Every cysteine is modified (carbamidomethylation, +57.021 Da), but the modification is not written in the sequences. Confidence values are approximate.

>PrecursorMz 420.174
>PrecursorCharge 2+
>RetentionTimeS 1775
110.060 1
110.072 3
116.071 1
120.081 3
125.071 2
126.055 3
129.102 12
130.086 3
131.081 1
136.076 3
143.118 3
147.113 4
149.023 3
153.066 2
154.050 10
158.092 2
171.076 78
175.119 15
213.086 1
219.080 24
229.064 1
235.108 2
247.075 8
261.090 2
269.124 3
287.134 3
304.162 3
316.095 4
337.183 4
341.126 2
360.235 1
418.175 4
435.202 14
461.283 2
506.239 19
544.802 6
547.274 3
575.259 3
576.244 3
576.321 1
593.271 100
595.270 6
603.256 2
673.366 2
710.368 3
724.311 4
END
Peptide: N(deam)MSAMER (99%)
Calculated mass: 838.3313 Da | Bonds covered: 6 of 6 | Measured neutral mass: 838.333 Da
Peaks accounted for: 158.092 [y1-NH3] | 175.119 [y1] | 219.080 [a2] | 229.064 [b2-H2O] | 247.075 [b2] | 261.090 [internal ME] | 287.134 [y2-NH3] | 304.162 [y2] | 316.095 [b3-H2O] | 418.175 [y3-NH3] | 435.202 [y3] | 506.239 [y4] | 575.259 [y5-H2O] | 576.244 [y5-NH3] | 593.271 [y5] | 724.311 [y6]

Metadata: Organism: Homo sapiens. Protein digestion was performed with trypsin. The technique used to fragment the peptides was HCD.